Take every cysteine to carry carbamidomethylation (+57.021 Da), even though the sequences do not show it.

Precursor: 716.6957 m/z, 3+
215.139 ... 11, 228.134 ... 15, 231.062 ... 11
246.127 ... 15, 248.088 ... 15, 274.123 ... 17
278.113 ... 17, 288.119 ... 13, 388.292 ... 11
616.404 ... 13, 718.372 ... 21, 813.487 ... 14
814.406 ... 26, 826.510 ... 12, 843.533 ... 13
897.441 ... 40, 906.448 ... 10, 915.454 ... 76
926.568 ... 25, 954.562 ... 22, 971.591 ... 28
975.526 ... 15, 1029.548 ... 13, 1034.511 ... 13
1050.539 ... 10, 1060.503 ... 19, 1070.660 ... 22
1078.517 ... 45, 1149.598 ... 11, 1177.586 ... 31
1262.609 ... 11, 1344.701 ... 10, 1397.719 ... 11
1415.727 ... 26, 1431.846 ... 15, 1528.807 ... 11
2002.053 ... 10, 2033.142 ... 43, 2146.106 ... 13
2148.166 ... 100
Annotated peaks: 231.062 is y2-NH3 | 248.088 is y2 | 718.372 is b7 | 975.526 is b9 | 1344.701 is b14 | 1397.719 is b15-H2O | 1415.727 is b15 | 1528.807 is b16
Best hit: VSEALFATRPGSGAALVCLND, probable
PTMs: only the fixed ones
Elemental formula: C92H150N26O31S
Calculated monoisotopic mass: 2147.0681 Da
Mass error: -1.3 ppm
Cleavages seen: 6 of 20
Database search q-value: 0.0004
Protein match: N-acetylgalactosamine kinase (NEMVEDRAFT_v1g197607, A7RIH5)
Neutral mass: 2147.065 Da
Order taken from the database: V1-A7, T8-R9, P10-A14, V17-L19, N20-D21

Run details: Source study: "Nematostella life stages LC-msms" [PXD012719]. Sampled organism(s): Nematostella vectensis. Enzymatic digestion was performed using trypsin. MS instrument: Q Exactive. These are deconvoluted peaks, so an ion of higher charge, the precursor included, can appear at its 1+ m/z.